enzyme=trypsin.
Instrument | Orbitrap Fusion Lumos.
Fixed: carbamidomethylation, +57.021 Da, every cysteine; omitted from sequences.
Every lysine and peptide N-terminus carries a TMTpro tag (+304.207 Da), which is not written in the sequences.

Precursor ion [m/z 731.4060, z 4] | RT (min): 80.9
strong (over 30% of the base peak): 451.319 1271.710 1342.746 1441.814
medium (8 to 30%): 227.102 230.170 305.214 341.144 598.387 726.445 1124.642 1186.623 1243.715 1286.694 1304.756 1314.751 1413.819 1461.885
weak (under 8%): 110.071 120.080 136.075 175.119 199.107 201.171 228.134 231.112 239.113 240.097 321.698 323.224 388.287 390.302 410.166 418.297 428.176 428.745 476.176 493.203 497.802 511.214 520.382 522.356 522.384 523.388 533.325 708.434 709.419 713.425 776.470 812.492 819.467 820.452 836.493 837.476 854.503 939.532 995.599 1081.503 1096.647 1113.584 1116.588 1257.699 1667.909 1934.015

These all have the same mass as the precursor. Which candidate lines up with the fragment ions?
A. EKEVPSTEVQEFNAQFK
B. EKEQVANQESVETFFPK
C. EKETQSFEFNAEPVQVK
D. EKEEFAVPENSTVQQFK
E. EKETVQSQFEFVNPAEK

Best fit: D

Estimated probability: 99%
Ion assignments:
451.32 y1+
598.39 y2+
726.45 y3+
854.50 y4+
995.60 b3+
1124.64 b4+
1271.71 b5+
1342.75 b6+
1441.81 b7+
1667.91 b9+
708.43 y3-H2O+
709.42 y3-NH3+
836.49 y4-H2O+
837.48 y4-NH3+
1096.65 a4+
1243.72 a5+
1314.75 a6+
1413.82 a7+
199.11 internal PE-CO
227.10 internal PE
228.13 internal VQ
341.14 internal PEN
428.18 internal PENS
120.08 imm(F)
305.21 cleaved tag